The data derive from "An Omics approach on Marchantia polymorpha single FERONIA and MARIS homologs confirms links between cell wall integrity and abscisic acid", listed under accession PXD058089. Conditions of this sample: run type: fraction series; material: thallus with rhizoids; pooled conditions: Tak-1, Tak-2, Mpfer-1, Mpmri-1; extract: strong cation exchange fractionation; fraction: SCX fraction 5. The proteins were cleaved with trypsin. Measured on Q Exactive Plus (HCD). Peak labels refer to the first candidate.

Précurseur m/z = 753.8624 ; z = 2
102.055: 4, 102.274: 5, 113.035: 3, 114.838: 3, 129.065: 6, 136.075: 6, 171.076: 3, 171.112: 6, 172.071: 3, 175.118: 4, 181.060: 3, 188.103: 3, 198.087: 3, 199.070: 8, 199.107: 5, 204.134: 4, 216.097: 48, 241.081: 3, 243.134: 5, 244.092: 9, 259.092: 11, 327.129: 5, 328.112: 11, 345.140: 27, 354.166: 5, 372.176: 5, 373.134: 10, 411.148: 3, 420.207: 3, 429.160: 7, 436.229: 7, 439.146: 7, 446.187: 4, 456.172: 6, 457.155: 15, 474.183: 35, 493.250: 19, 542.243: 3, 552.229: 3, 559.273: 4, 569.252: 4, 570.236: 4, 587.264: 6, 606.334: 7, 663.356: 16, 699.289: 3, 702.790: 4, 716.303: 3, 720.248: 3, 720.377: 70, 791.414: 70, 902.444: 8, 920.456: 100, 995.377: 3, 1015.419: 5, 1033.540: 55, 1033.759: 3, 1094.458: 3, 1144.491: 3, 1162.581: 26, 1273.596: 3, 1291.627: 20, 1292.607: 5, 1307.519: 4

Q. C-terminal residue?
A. Arginine, written R.

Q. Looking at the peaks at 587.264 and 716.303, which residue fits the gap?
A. The distance between the peaks is 129.039, which fits the residue mass of glutamate (E), 129.043.

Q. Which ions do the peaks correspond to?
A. 102.055 = Imm-E | 129.065 = internal-AG | 171.112 = internal-GL | 172.071 = internal-GGG | 175.118 = y(1) | 188.103 = a(2) | 198.087 = b(2)-H2O | 199.070 = b(2)-NH3 | 216.097 = b(2) | 241.081 = internal-EE-H2O | 243.134 = internal-EI | 244.092 = internal-NE | 259.092 = internal-EE | 327.129 = b(3)-H2O | 328.112 = b(3)-NH3 | 345.140 = b(3) | 354.166 = internal-EEI-H2O | 372.176 = internal-EEI | 373.134 = internal-NEE | 436.229 = y(4) | 446.187 = a(4) | 456.172 = b(4)-H2O | 457.155 = b(4)-NH3 | 474.183 = b(4) | 493.250 = y(5) | 559.273 = a(5) | 569.252 = b(5)-H2O | 570.236 = b(5)-NH3 | 587.264 = b(5) | 606.334 = y(6) | 663.356 = y(7) | 716.303 = b(6) | 720.377 = y(8) | 791.414 = y(9) | 902.444 = y(10)-H2O | 920.456 = y(10) | 1033.540 = y(11) | 1162.581 = y(12) | 1291.627 = y(13)

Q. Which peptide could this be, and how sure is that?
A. TNEEIEAGGLGGGFR
Probability correct: 0.99
Could also be: none

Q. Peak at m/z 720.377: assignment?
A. Assignment for m/z 720.377: y(8), i.e. the last 8 residues (GGLGGGFR), charge 1+.

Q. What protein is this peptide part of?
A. Uncharacterized protein (AXG93_517s1380, A0A176VJN6), residues 94 to 108.